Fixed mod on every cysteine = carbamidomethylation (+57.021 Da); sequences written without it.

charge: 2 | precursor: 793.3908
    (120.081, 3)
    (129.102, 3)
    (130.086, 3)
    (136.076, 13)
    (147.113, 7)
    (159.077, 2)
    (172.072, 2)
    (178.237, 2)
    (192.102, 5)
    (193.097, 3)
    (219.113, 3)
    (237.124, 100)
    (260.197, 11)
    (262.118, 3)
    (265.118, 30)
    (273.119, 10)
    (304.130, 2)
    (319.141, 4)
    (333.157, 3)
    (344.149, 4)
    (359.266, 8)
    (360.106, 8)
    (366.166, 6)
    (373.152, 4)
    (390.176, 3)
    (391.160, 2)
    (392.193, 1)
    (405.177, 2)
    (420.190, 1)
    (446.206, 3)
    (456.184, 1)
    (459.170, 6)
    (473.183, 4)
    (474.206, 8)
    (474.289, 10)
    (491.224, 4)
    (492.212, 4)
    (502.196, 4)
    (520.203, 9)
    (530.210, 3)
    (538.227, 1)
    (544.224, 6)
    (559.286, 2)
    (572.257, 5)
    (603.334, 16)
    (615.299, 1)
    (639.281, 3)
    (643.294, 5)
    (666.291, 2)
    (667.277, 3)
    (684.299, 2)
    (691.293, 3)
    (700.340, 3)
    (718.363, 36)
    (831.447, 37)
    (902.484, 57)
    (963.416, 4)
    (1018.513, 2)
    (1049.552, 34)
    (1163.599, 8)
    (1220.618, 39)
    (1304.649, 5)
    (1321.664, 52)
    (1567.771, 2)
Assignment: TYTGNFAIDEDVLK
Certainty: 0.95
Molecular formula: C71H108N16O25; Error: -0.1 ppm; Explained intensity: 86%; Source protein: Hydroxysteroid dehydrogenase-like protein 2 (LOC113494723, A0A7E5VKX6); Position in protein: 239-252; Taxon: Trichoplusia ni; Measured neutral mass: 1584.767 Da
Matched peaks: a2+ 237.124, y8+ 902.484, y12+ 1321.664, y11+ 1220.618, y7+ 831.447, y6+ 718.363, y9+ 1049.552, b2+ 265.118, y5+ 603.334, immonium Y 136.076, y2+ 260.197, y4+ 474.289, internal TGN 273.119, b5-NH3+ 520.203, y10+ 1163.599, internal DED 360.106, y3+ 359.266, y1+ 147.113, internal DEDV 459.170, b3+ 366.166, y12-NH3+ 1304.649, internal GNF 319.141, internal NFA 333.157, immonium F 120.081, internal FA 219.113, internal NF 262.118, b6-NH3+ 667.277, y1-H2O+ 129.102, internal GNFA 390.176, y1-NH3+ 130.086, internal TG 159.077, b6-H2O+ 666.291, b4-H2O+ 405.177, b6+ 684.299, internal GN 172.072, internal TGNF 420.190

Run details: Species listed for the study: Spodoptera frugiperda and Trichoplusia ni. Sample details: strain: High Five; material: cells; extract: tryptic peptides, high pH reversed-phase prefractionated; method: MaxQuant Andromeda peak list, HCD FTMS. Enzyme: trypsin. Multiply charged fragments may be listed at their singly charged m/z, since the data were charge-deconvoluted.